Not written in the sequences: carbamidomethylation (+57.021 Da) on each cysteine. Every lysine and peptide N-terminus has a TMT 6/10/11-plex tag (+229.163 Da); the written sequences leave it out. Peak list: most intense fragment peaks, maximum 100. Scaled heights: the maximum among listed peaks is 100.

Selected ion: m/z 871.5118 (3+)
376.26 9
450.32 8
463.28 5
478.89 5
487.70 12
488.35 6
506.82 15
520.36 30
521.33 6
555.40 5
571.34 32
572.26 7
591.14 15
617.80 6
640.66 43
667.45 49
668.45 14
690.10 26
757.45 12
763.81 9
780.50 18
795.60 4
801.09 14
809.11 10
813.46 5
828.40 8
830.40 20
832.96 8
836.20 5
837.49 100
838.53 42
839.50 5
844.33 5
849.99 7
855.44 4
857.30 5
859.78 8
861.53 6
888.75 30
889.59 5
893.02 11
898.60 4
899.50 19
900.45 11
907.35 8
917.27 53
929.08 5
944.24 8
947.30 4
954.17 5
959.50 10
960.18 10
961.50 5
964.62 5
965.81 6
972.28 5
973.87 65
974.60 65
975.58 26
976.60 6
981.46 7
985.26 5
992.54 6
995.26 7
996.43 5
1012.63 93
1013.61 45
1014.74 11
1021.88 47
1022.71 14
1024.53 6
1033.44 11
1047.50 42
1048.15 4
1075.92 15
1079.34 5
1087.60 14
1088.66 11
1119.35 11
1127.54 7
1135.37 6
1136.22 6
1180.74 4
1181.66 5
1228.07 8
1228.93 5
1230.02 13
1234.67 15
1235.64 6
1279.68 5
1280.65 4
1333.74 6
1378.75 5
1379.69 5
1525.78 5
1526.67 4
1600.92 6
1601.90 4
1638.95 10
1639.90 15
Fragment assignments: 376.26 -> y(1) +K | 463.28 -> y(2) +S | 520.36 -> y(3) +G | 667.45 -> y(4) +F | 780.50 -> y(5) +L | 837.49 -> y(6) +G | 974.60 -> y(7) +H | 487.70 -> y(7)++ | 1087.60 -> y(8) +L | 1234.67 -> y(9) +F | 1333.74 -> y(10) +V | 1600.92 -> y(13) +PAV | 801.09 -> y(13)++ | 893.02 -> y(15)++ +AL | 1021.88 -> y(18)++ +GEA | 1079.34 -> y(19)++ +D | 571.34 -> b(3) +LLD | 757.45 -> b(5) +GE | 828.40 -> b(6) +A | 899.50 -> b(7) +A | 450.32 -> b(7)++ | 1012.63 -> b(8) +L | 506.82 -> b(8)++ | 1180.74 -> b(10) +PA | 591.14 -> b(10)++ | 1279.68 -> b(11) +V | 640.66 -> b(11)++ | 1378.75 -> b(12) +V | 690.10 -> b(12)++ | 1525.78 -> b(13) +F | 763.81 -> b(13)++ | 1638.95 -> b(14) +L | 888.75 -> b(15)++ +H | 917.27 -> b(16)++ +G | 973.87 -> b(17)++ +L | 1047.50 -> b(18)++ +F | 1075.92 -> b(19)++ +G | 1119.35 -> b(20)++ +S | 964.62 -> b(17)-H2O++ | 521.33 -> y(3) isotope | 572.26 -> b(3) isotope | 668.45 -> y(4) isotope | 838.53 -> y(6) isotope | 900.45 -> b(7) isotope | 975.58 -> y(7) isotope | 1013.61 -> b(8) isotope | 1088.66 -> y(8) isotope | 1235.64 -> y(9) isotope | 1280.65 -> b(11) isotope | 1379.69 -> b(12) isotope | 1526.67 -> b(13) isotope | 1601.90 -> y(13) isotope
Putative peptide: LLDGEAALPAVVFLHGLFGSK
Reliability: 99%
Other contenders: none
Modified residues: only the fixed ones | Calculated mass: 2611.5143 Da | Intensity explained: 77% | Cleavages seen: 17 of 20 | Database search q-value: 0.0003 | From protein: sn-1-specific diacylglycerol lipase ABHD11 (ABHD11, Q8NFV4) | Position in protein: 50-70 | Neutral mass: 2611.514 Da | Stretches of unproven order: L1-L2, G4-E5, P9-A10

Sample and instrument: Organism of origin: Homo sapiens. Conditions of this sample: fraction: 18. The protease here was trypsin. The instrument in this experiment was Orbitrap Fusion Lumos; ions were fragmented by CID. Fragment masses are of low resolution, good to about 0.5 m/z.